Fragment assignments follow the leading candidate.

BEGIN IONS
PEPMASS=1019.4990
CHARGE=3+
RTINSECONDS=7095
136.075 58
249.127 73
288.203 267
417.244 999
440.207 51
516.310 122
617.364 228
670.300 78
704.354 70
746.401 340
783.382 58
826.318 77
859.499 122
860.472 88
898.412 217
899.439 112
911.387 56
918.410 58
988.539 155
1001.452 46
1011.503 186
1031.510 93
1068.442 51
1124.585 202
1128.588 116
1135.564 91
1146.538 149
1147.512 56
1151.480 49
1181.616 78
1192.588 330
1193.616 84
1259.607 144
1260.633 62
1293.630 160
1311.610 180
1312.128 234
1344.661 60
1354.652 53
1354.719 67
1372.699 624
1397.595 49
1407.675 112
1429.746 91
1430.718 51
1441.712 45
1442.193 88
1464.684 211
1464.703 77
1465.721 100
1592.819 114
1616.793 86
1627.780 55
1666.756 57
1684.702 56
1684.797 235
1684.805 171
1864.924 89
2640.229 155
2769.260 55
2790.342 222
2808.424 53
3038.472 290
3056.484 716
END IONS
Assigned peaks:
- 288.203: y2+ +IR
- 417.244: y3+ +E
- 516.310: y4+ +V
- 617.364: y5+ +T
- 746.401: y6+ +E
- 859.499: y7+ +I
- 988.539: y8+ +E
- 1135.564: y9+ +M[Oxidation]
- 1192.588: y10+ +G
- 1293.630: y11+ +T
- 1407.675: y12+ +N
- 704.354: y12++
- 1464.703: y13+ +G
- 1627.780: y14+ +Y
- 1684.797: y15+ +G
- 899.439: y16++ +I
- 249.127: b2+ +FT
- 918.410: b9+
- 1031.510: b10+ +L
- 1146.538: b11+ +D
- 1259.607: b12+ +L
- 1372.699: b13+ +I
- 1429.746: b14+ +G
- 1864.924: b18+
- 2640.229: b25+
- 2769.260: b26+ +E
- 1128.588: y10-CH4SO+
- 1666.756: y15-H2O+
- 2790.342: y26-H2O+
- 3056.484: precursor+
- 136.075: imm(Y)
Leading candidate: FTPPTGSTELDLIGYGNTGM[Oxidation]EIETVEIR - secure
Explained intensity: 65% | Bonds covered: 19 of 27 | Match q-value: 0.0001

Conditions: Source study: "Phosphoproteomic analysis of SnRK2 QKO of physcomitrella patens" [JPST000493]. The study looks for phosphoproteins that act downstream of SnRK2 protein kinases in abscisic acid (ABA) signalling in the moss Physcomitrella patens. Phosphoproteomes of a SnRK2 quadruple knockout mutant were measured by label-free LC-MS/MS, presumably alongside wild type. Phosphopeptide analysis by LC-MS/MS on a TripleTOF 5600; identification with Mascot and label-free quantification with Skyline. Proteins were subjected to digestion with trypsin. Measured on TripleTOF 5600.